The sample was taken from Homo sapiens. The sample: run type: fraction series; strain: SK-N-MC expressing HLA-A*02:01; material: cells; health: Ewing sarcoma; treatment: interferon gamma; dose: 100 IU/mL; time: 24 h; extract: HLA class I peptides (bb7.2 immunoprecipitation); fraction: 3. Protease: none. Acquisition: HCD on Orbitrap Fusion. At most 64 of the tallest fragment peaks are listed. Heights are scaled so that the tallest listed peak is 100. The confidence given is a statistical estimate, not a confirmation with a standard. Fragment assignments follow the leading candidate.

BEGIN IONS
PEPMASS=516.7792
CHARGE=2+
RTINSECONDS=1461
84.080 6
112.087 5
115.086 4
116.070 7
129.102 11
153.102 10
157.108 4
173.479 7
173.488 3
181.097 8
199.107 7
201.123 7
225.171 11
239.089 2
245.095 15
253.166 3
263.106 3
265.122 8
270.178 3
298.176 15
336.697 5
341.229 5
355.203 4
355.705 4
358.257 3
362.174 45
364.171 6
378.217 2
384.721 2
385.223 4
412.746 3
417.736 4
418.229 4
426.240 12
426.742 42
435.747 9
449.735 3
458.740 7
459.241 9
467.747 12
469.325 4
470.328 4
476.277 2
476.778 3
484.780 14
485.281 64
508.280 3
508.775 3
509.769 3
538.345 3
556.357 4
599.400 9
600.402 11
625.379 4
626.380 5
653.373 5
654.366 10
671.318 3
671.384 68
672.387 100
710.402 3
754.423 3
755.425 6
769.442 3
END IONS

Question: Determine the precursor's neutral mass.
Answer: Neutral mass = 2 × (m/z − 1.00728) = 1031.544 Da.

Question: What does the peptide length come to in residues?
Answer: Residue count: 9.

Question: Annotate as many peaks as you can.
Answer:
ion	m/z
imm K-NH3	84.08
imm R-NH3	112.09
y(2)-CH4SO	201.12
b(2)-NH3	253.17
y(2)	265.12
y(3)-CH4SO	298.18
b(3)	341.23
y(3)	362.17
b(7)(2+)	384.72
b(4)	469.33
precursor-CH4SO(2+)	484.78
b(5)-H2O	538.35
b(5)	556.36
b(6)-H2O	653.37
b(6)	671.38

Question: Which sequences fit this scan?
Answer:
* RLAKSDPM(+15.99)V 99%

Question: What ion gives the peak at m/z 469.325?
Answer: The signal at m/z 469.325 corresponds to b(4), namely the first 4 residues (RLAK), charge 1+.

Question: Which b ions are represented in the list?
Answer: b3, b4, b5, b6 and b7.